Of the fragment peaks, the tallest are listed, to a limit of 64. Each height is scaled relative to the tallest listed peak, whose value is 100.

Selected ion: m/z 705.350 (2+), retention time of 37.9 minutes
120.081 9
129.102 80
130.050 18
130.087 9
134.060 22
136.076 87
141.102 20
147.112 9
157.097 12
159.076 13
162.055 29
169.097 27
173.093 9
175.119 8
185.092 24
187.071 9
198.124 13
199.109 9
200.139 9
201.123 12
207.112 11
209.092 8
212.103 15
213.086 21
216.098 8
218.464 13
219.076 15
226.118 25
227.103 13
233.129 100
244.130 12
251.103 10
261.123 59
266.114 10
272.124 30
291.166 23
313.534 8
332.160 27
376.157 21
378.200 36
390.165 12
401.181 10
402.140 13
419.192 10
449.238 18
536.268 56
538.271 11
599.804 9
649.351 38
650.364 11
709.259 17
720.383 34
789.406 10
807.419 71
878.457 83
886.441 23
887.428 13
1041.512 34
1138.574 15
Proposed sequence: VGDPYASAISASGSK
Confidence in the match: secure, 99%
Mods: none; Chemical formula: C60H96N16O23; Calculated mass: 1408.6834 Da; Explained intensity: 67%; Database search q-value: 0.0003; From protein: Exo-beta-1,3-glucanase, putative (AFUA_3G07520, Q4WWY2); Protein positions: 505-519; Observed mass: 1408.685 Da; Cleavage: one end was not made by the enzyme; Residues the ladder does not order: V1-G2, G13-S14
Interpreted peaks: a2 (129.102) | y1-NH3 (130.087) | Imm-Y (136.076) | y1 (147.112) | b2 (157.097) | AS internal (159.076) | DP-CO internal (185.092) | IS internal (201.123) | DP internal (213.086) | ASG internal (216.098) | PY-CO internal (233.129) | a3 (244.130) | PY internal (261.123) | b3 (272.124) | y3 (291.166) | PYA internal (332.160) | y4 (378.200) | PYAS internal (419.192) | y5 (449.238) | y6 (536.268) | y7 (649.351) | y8 (720.383) | y9-H2O (789.406) | y9 (807.419) | y10 (878.457) | y11 (1041.512) | y12 (1138.574)

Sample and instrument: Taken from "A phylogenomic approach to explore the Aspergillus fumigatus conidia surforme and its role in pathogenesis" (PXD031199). Recorded for this sample: material: conidial surface peptides (trypsin shaving); medium: potato dextrose agar. The enzyme used for digestion was trypsin. Data acquired on Q Exactive HF.